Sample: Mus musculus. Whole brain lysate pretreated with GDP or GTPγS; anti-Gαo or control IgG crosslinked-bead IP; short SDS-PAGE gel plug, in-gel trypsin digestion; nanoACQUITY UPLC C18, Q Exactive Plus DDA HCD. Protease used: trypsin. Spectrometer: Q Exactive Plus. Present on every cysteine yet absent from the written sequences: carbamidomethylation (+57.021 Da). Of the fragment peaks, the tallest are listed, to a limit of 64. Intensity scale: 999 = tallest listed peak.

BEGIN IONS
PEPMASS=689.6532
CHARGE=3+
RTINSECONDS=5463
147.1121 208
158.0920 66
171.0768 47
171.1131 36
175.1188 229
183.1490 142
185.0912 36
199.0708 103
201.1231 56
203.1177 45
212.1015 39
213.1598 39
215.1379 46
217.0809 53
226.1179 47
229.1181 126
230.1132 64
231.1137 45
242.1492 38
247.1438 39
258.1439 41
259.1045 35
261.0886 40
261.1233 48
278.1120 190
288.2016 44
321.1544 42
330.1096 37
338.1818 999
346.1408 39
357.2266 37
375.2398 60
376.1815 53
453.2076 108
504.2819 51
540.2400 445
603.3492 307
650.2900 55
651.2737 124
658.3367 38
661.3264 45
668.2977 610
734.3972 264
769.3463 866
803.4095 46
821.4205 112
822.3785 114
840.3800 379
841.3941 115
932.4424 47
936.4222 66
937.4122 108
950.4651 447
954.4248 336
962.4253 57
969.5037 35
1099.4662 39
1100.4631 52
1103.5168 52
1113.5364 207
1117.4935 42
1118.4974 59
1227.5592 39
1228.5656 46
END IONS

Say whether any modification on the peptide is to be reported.
No, there is none to report.

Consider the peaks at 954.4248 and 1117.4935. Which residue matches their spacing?
The separation is 163.0687, consistent with tyrosine (Y) at residue mass 163.0633.

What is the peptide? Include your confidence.
KFVEVMSEYNATQSDYR, 99%

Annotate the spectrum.
158.09 y1-NH3, 175.12 y1, 199.07 SE-H2O internal, 201.12 VE-CO internal, 212.10 TQ-H2O internal, 217.08 SE internal, 229.12 VE internal, 230.11 TQ internal, 231.11 VM internal, 247.14 FV internal, 278.11 YN internal, 321.15 y2-NH3, 338.18 y2, 357.23 b3-H2O, 375.24 b3, 453.21 y3, 504.28 b4, 540.24 y4, 603.35 b5, 650.29 y5-H2O, 651.27 y5-NH3, 668.30 y5, 734.40 b6, 769.35 y6, 803.41 b7-H2O, 821.42 b7, 822.38 y7-H2O, 840.38 y7, 932.44 b8-H2O, 936.42 y8-H2O, 950.47 b8, 954.42 y8, 1099.47 y9-H2O, 1100.46 y9-NH3, 1113.54 b9, 1117.49 y9, 1227.56 b10, 1228.57 b10 M+1

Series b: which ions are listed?
b3, b4, b5, b6, b7, b8, b9 and b10.

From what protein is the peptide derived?
Syntaxin-1A (Stx1a, O35526), residues 126 to 142.